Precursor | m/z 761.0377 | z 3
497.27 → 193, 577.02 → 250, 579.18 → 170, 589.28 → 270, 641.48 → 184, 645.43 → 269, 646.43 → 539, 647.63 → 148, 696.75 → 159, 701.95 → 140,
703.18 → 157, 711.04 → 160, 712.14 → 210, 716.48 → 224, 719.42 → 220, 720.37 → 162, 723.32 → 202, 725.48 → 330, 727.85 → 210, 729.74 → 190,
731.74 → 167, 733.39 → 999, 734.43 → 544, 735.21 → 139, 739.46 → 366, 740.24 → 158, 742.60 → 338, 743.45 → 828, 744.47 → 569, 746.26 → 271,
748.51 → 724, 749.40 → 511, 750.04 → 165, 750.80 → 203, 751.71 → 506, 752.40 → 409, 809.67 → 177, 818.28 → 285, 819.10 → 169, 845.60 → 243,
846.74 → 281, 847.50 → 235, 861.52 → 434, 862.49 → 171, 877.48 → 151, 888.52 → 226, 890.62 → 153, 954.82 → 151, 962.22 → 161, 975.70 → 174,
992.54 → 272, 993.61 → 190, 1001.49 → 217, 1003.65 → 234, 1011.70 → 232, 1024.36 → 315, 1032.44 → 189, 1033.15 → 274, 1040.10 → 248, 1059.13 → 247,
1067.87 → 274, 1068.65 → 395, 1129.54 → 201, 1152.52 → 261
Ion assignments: 589.28 (y(5)), 646.43 (y(6)), 733.39 (y(7)), 861.52 (y(8)), 992.54 (y(9)), 1152.52 (y(10)), 577.02 (y(10)(2+)), 888.52 (b(8)), 1001.49 (b(9)), 1129.54 (b(10)), 645.43 (b(11)(2+)), 711.04 (b(12)(2+)), 818.28 (b(14)(2+)), 954.82 (b(17)(2+)), 1011.70 (b(18)(2+) or y(18)-H2O(2+)), 647.63 (y(6) iso1), 734.43 (y(7) iso1), 862.49 (y(8) iso1), 993.61 (y(9) iso1)
Rank 1: KIATAQDC[+57.0215]LQC[+57.0215]MQSGSELIK, 99%
Chemical formula: C93H161N27O33S3; Monoisotopic mass: 2280.0912 Da; Backbone bonds with an ion: 9 of 19; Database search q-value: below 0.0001; Protein: Phosphoinositide phospholipase C (CGI_10013004, K1PZR1); Residues: 86-105; Observed mass: 2280.091 Da; Stretches of unproven order: K1-C8, S16-E17, L18-K20

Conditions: Sample source (organism): Magallana gigas. Experimental condition: material: gill mitochondria; extract: phosphoprotein-enriched mitochondrial proteins. Peptides were generated by digestion with trypsin. The fragment scans are low resolution (about ±0.5 m/z).